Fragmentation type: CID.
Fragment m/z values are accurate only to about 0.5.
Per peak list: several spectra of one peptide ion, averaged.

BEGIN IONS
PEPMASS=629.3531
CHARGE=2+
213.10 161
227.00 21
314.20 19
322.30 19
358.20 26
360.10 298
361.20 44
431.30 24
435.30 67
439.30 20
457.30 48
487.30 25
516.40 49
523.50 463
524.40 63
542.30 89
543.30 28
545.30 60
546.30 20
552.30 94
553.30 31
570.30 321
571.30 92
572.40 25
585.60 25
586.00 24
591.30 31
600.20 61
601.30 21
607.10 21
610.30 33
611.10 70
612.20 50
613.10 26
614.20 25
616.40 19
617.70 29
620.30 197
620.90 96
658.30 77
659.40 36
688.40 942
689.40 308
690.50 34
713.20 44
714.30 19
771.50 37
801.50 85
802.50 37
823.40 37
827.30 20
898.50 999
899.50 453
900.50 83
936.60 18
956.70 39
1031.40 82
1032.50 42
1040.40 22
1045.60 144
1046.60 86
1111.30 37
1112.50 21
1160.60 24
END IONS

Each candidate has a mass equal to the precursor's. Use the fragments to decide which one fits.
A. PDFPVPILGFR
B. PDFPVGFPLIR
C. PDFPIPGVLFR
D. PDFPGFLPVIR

PDFPIPGVLFR, option C.

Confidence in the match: firm
Fragment matches:
mz,ion
213.10,b2
360.10,b3
361.20,b3 isotope
435.30,y3
457.30,b4
516.40,y4-H2O
523.50,y9++
542.30,a5
552.30,b5-H2O
553.30,b5-H2O isotope
570.30,b5
571.30,b5 isotope
591.30,y5
620.30,prec-H2O++
688.40,y6
689.40,y6 isotope
801.50,y7
802.50,y7 isotope
823.40,b8
898.50,y8
899.50,y8 isotope
936.60,b9
1045.60,y9
1046.60,y9 isotope
1160.60,y10